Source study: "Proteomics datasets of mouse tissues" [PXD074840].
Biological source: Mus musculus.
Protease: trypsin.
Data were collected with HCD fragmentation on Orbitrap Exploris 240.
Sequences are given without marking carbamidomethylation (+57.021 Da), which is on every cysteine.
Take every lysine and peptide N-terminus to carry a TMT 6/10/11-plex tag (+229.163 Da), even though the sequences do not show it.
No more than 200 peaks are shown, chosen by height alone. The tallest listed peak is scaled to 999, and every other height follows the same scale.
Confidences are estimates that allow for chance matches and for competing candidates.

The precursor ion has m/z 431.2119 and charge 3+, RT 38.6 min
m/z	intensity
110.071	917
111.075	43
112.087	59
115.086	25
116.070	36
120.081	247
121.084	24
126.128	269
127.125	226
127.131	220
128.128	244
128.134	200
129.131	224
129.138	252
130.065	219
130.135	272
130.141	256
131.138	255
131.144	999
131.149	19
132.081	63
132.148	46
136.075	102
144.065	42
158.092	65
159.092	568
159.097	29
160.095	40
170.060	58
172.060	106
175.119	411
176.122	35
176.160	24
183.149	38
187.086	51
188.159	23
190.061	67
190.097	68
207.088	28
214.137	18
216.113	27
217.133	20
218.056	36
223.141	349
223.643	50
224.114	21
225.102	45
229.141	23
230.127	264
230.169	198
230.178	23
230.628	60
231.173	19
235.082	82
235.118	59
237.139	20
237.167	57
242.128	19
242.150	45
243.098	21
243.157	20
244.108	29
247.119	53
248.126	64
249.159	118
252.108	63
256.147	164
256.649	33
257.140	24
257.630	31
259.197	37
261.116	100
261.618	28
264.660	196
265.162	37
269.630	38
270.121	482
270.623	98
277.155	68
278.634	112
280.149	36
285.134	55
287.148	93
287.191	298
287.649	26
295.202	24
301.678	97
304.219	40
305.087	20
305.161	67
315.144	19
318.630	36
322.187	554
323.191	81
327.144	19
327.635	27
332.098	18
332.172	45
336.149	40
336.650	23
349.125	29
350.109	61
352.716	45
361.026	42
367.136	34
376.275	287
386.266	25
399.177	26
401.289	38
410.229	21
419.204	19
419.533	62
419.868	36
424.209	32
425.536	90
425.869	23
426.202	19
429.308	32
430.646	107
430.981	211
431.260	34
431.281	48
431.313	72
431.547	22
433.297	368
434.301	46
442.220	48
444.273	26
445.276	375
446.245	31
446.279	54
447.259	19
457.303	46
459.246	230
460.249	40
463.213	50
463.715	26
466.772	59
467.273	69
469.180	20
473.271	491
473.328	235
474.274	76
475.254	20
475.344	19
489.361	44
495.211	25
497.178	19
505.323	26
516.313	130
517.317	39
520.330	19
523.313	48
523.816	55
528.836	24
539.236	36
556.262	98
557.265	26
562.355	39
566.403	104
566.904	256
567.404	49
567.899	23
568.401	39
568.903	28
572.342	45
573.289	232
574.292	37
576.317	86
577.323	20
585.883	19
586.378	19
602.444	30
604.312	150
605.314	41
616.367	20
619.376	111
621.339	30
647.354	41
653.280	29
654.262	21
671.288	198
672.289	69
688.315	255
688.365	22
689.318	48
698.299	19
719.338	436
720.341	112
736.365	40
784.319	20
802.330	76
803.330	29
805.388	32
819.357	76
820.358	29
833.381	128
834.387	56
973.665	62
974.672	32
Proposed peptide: GWMDNHFR, probability 0.99
Modifications: only the fixed ones
Formula: C55[13C]4H83N16[15N]O14S
Calculated mass: 1290.6131 Da
Matched intensity: 60%
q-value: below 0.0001
From protein: Apolipoprotein C-III (Apoc3, P33622)
Residues: 61-68
Species: Mus musculus
Measured neutral mass: 1290.614 Da
Order not fixed by the main ion series: none
Assignments: tag reporter 131.144, immonium H 110.071, immonium W 159.092, y2+ 322.187, b2+ 473.271, b4+ 719.338, y1+ 175.119, a2+ 445.276, b1+ 287.191, tag reporter 130.135, tag reporter 126.128, y3++ 230.127, tag reporter 130.141, tag reporter 131.138, y5+ 688.315, tag reporter 129.138, immonium F 120.081, tag reporter 128.128, y4+ 573.289, y3+ 459.246, tag reporter 127.125, tag reporter 129.131, tag reporter 127.131, tag reporter 128.134, cleaved tag 230.169, y5-NH3+ 671.288, b3+ 604.312, b5+ 833.381, b4+ 13C 720.341, y4-NH3++ 278.634, y4-NH3+ 556.262, y4++ 287.148, precursor-NH3+++ 425.536, a3+ 576.317, y2+ 13C 323.191, b2+ 13C 474.274, y6-NH3+ 802.330, y6+ 819.357, y5-NH3+ 13C 672.289, y2-NH3+ 305.161, y1-NH3+ 158.092, int. NH 252.108, y3++ 13C 230.628, immonium R-NH3 112.087, b5+ 13C 834.387, int. HF 285.134, a2+ 13C 446.279, y5+ 13C 689.318, y3-NH3+ 442.220, tag reporter 13C 132.148, immonium H 13C 111.075, b3+ 13C 605.314, y3+ 13C 460.249, immonium W 13C 160.095, y5-NH3++ 336.149, y4+ 13C 574.292, a1+ 259.197, y1+ 13C 176.122, int. DNH 367.136, a5+ 805.388, y6+ 13C 820.358, y6-NH3+ 13C 803.330, y4-NH3+ 13C 557.265, y4++ 13C 287.649, int. NHF 399.177, int. HF-CO 257.140, immonium F 13C 121.084, y5-NH3++ 13C 336.650, precursor-NH3+++ 13C 425.869, int. NH-CO 224.114, a3+ 13C 577.323, tag reporter 131.149, precursor-NH3+++ 13C2 426.202, cleaved tag 13C 231.173